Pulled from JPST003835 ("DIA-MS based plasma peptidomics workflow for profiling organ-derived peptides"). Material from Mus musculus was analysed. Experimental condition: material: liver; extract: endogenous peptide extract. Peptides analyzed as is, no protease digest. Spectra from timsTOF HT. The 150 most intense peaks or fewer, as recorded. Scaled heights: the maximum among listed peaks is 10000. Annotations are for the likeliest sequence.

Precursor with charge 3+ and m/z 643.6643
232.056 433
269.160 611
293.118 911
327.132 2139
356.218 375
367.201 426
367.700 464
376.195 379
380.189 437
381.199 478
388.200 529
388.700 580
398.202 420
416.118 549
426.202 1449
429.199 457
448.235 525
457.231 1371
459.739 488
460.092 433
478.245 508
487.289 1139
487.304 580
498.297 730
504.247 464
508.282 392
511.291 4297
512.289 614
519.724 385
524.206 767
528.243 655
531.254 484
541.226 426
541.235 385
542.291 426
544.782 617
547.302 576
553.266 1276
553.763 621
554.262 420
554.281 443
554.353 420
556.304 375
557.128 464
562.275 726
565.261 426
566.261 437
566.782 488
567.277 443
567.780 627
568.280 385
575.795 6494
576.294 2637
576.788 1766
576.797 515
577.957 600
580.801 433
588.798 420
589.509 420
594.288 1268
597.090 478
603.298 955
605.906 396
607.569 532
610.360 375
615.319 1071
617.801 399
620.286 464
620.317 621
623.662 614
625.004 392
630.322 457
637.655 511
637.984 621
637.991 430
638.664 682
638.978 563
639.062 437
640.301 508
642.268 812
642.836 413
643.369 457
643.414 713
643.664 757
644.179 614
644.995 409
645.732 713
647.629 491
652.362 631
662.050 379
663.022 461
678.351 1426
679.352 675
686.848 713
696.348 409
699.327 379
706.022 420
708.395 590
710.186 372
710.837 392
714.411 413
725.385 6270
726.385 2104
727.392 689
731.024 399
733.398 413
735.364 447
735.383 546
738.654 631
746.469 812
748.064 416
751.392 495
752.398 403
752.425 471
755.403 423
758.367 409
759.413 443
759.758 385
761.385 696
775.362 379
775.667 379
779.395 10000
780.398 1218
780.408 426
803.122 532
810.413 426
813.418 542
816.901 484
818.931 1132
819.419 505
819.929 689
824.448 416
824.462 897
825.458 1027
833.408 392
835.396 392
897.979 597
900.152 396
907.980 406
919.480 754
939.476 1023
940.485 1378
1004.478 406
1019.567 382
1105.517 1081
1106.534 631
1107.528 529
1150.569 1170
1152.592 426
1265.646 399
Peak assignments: 269.16 [y2 +LH] | 398.20 [y3 +E] | 511.29 [y4 +I] | 610.36 [y5 +V] | 725.39 [y6 +D] | 824.45 [y7 +V] | 939.48 [y8 +D] | 1150.57 [y10 +PN] | 575.80 [y10 2+] | 818.93 [y15 2+] | 293.12 [b2 +YE] | 565.26 [b5 +KSG] | 678.35 [b6 +L] | 779.40 [b7 +T] | 1105.52 [b10 +PND] | 553.27 [b10 2+] | 380.19 [y3-H2O] | 566.78 [y10-H2O 2+] | 617.80 [y11-NH3 2+] | 810.41 [y15-NH3 2+] | 761.39 [b7-H2O] | 381.20 [b7-H2O 2+] | 594.29 [b11-NH3 2+] | 637.66 [prec-H2O 3+] | 327.13 [internal-PND] | 356.22 [internal-IEL] | 426.20 [internal-PNDV] | 429.20 [internal-DVDV] | 457.23 [internal-DVIE] | 541.23 [internal-PNDVD] | 512.29 [y4 isotope] | 553.76 [b10 2+ isotope] | 554.26 [b10 2+ 2nd isotope] | 576.29 [y10 2+ isotope] | 576.80 [y10 2+ 2nd isotope] | 637.98 [prec-H2O 3+ isotope] | 637.99 [prec-H2O 3+ isotope] | 679.35 [b6 isotope] | 726.39 [y6 isotope] | 727.39 [y6 2nd isotope] | 780.40 [b7 isotope]
Possible sequences:
1. YEKSGLTPNDVDVIELH	0.99
Modifications: none; Mass error: +9.5 ppm; Explained intensity: 50%; Backbone bonds with an ion: 11 of 16; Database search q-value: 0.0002; Precursor neutral mass: 1927.971 Da; Order taken from the database: Y1-E2, K3-G5, P8-N9, L16-H17